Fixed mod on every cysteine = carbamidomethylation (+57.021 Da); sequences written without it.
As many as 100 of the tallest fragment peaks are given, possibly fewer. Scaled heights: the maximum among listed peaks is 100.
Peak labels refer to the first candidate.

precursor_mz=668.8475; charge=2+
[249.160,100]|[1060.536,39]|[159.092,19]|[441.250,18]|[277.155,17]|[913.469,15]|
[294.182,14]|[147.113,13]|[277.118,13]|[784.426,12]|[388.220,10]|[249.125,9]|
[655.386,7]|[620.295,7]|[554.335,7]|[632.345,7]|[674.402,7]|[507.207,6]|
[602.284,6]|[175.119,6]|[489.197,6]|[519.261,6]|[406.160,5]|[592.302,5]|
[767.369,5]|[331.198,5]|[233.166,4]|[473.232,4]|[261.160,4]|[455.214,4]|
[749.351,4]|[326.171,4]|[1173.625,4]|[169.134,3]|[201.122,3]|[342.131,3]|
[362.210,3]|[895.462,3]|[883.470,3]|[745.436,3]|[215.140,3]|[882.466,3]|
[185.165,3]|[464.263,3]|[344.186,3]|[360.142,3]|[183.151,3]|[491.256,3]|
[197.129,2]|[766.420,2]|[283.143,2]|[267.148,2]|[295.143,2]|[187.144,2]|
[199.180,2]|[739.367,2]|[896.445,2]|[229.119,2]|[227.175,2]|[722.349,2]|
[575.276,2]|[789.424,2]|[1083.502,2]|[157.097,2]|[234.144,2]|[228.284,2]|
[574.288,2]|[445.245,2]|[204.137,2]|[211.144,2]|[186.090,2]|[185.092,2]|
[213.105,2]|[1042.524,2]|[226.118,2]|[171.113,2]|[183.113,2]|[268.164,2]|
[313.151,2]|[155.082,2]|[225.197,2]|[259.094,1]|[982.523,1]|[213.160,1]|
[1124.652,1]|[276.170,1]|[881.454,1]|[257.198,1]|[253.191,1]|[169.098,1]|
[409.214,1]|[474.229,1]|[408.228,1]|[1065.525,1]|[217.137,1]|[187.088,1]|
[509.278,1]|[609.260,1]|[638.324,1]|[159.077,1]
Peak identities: y1+ at 147.113; y2+ at 294.182; y3+ at 441.250; y4+ at 554.335; y5+ at 655.386; y6+ at 784.426; y7+ at 913.469; y8+ at 1060.536; y9+ at 1173.625; b2+ at 277.155; b7+ at 896.445; y2-H2O+ at 276.170; y6-H2O+ at 766.420; y7-H2O+ at 895.462; y8-H2O+ at 1042.524; a2+ at 249.160; internal TL-CO at 187.144; internal TL-H2O at 197.129; internal TL at 215.140; internal IF-CO at 233.166; internal FE-CO at 249.125; internal EE at 259.094; internal IF at 261.160; internal FF-CO at 267.148; internal FE at 277.118; internal FF at 295.143; internal EET-H2O at 342.131; internal EET at 360.142; internal TLF at 362.210; internal FEE at 406.160; internal LFF at 408.228; internal FEET at 507.207; internal TLFF at 509.278
Suggested sequence: YIFEETLFFK (prob. 0.99)
Mods: none; Molecular formula: C68H93N11O17; Calculated mass: 1335.6751 Da; Precursor mass error: +4.0 ppm; Bond coverage: 9 of 9; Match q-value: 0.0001; Measured neutral mass: 1335.680 Da

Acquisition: The biological material was derived from Bombyx mori. Recorded for this sample: material: whole animal; time: egg, freshly laid (white); stage: egg. The protease here was trypsin. Tandem mass spectra were obtained on Orbitrap Exploris 480 by means of HCD fragmentation.